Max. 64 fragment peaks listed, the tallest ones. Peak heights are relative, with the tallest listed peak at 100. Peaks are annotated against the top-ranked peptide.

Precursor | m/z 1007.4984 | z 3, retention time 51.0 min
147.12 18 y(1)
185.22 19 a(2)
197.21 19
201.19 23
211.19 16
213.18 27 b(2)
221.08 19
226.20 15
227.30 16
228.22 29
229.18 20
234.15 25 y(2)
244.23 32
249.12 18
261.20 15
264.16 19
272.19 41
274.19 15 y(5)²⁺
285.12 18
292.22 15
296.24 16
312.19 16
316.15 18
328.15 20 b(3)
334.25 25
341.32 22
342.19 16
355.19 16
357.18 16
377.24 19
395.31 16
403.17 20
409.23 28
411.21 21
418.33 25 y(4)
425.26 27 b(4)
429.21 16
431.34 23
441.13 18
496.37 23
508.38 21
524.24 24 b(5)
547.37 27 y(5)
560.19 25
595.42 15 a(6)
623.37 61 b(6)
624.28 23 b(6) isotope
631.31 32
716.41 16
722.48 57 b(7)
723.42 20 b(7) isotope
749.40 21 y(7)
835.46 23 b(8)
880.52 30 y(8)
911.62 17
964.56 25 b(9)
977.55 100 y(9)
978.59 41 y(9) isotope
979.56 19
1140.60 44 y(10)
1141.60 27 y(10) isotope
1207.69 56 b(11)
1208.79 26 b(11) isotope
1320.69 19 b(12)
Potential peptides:
1. DPDPVVVLENEILYGVQYPMSDEALSK (prob. 0.99)
Modified residues: none
Calculated monoisotopic mass: 3019.4736 Da
Intensity explained: 51%
Backbone bonds with an ion: 18 of 26
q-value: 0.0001
Protein: Pyruvate dehydrogenase E1 component subunit beta (PDHB, A0A7M6UMZ6)
Residues: 185-211
Organism: Apis mellifera
Precursor neutral mass: 3019.473 Da

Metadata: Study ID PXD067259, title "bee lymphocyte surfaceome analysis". The sample analysed here came from Apis mellifera. Experimental condition: material: hemocytes; extract: cell-surface tryptic shaving peptides. Protease used: trypsin. Fragmentation by HCD; spectra measured on Orbitrap Exploris 240. The fragment scans are low resolution (about ±0.5 m/z).